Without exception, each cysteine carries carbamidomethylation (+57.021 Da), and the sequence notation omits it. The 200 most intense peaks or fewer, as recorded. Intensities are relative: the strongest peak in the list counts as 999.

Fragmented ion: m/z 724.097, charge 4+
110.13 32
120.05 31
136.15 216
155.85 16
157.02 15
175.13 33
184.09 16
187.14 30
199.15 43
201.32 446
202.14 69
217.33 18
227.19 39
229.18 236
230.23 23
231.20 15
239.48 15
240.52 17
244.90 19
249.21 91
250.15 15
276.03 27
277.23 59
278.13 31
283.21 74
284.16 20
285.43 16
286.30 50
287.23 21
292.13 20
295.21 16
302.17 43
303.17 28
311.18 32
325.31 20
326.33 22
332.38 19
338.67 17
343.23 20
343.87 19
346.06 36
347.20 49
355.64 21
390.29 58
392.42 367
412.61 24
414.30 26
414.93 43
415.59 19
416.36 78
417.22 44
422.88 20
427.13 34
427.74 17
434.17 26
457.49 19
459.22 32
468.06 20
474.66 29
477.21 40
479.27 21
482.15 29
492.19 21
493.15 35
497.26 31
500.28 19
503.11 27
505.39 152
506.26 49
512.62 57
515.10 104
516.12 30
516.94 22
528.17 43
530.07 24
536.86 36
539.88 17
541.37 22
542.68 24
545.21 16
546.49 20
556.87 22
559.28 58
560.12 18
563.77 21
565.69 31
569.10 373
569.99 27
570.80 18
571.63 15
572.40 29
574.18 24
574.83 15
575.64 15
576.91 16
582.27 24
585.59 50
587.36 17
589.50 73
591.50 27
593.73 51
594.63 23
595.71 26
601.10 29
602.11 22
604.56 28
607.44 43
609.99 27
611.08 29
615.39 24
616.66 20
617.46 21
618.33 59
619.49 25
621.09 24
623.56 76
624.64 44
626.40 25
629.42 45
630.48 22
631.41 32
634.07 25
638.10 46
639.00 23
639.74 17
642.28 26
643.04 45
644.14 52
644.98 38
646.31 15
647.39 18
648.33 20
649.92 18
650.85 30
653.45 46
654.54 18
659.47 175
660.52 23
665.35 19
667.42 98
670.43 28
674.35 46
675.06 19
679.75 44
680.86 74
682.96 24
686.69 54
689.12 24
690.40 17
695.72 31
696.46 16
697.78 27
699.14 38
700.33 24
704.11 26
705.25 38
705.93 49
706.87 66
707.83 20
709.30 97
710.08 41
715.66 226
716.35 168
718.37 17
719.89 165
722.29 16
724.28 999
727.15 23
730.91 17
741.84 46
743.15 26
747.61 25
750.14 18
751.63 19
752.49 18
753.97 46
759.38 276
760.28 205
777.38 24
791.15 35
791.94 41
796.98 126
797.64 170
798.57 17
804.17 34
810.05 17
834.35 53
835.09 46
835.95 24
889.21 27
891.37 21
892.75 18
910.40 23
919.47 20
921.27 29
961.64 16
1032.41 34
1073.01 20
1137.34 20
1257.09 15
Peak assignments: 201.32 -> a2; 392.42 -> b3; 759.38 -> y13²⁺; 229.18 -> b2; 136.15 -> imm(Y); 659.47 -> y5; 719.89 -> precursor-H2O⁴⁺; 505.39 -> b4; 515.10 -> y8²⁺; 416.36 -> y3; 618.33 -> b5; 286.30 -> y2-NH3; 506.26 -> b4 iso1; 653.45 -> b12²⁺; 835.09 -> y23³⁺; 607.44 -> y17³⁺; 175.13 -> y1; 110.13 -> imm(H); 619.49 -> b5 iso1; 660.52 -> y5 iso1
Plausible peptides:
* DLYILMSHTSGSAAEAFAHTMQDLQR [high]
PTMs: none
Elemental formula: C124H193N35O41S2
Calculated monoisotopic mass: 2892.3535 Da
Matched intensity: 26%
Bonds covered: 11 of 25
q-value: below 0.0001
Source protein: Retinol-binding protein 3 (Rbp3, P49194)
Protein's organism: Mus musculus
Measured neutral mass: 2892.359 Da
Order not shown by the fragments: D1-L2, M6-T9, S10-S12, A14-A18, H19-M21, Q22-D23, L24-Q25

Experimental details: Material from Mus musculus was analysed. Sample conditions: material: retina; genotype: RhoP23H/WT heterozygous; health: retinitis pigmentosa model (autosomal dominant). Digest: trypsin. Which instrument and fragmentation? Orbitrap Fusion Lumos and HCD. Fragment m/z values are accurate only to about 0.5.